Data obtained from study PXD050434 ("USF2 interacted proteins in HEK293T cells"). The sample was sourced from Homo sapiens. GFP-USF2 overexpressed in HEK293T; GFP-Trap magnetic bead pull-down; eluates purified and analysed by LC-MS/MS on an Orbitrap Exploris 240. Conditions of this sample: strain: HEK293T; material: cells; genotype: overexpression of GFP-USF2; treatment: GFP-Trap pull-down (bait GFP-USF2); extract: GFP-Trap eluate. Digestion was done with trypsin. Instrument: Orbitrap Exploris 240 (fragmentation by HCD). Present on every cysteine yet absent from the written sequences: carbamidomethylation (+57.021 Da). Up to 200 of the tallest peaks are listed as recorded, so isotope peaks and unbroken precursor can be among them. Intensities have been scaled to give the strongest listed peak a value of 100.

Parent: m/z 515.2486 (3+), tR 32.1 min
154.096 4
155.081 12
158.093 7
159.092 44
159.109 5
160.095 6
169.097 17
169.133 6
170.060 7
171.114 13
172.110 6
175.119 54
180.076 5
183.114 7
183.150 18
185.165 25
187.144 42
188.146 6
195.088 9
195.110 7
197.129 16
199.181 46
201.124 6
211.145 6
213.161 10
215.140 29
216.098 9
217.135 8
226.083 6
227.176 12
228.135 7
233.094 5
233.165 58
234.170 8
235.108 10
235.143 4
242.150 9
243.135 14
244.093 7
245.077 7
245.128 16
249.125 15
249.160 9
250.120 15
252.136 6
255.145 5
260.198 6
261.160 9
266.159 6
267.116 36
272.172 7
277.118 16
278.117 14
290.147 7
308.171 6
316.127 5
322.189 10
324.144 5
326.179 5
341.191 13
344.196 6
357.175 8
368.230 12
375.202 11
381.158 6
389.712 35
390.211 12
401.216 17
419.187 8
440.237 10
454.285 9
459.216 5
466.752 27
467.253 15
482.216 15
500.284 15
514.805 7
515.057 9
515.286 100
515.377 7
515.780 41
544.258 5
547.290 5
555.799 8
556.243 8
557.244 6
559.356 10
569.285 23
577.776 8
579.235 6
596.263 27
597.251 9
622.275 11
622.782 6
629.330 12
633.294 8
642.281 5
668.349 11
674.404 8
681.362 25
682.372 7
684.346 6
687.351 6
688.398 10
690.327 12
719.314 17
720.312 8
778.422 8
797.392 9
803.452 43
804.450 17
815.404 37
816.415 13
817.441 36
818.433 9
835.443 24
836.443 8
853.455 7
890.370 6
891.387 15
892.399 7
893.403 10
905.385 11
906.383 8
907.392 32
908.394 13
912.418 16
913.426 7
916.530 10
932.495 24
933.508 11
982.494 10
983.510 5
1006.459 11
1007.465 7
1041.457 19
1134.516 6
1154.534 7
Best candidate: IFELEDEVEQHR, 98%
Theoretical neutral mass: 1542.7314 Da; Intensity explained: 13%; Bond coverage: 9 of 11; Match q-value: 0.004; Residues whose order the peaks leave open: I1-F2, Q10-H11
Annotation: 158.09 (y1-NH3+), 175.12 (y1+), 233.17 (a2+), 234.17 (a2+ isotope), 261.16 (b2+), 440.24 (y3+), 569.29 (y4+), 577.78 (y9++), 633.29 (y10-H2O++), 668.35 (y5+), 797.39 (y6+), 912.42 (y7+), 913.43 (y7+ isotope), 1041.46 (y8+)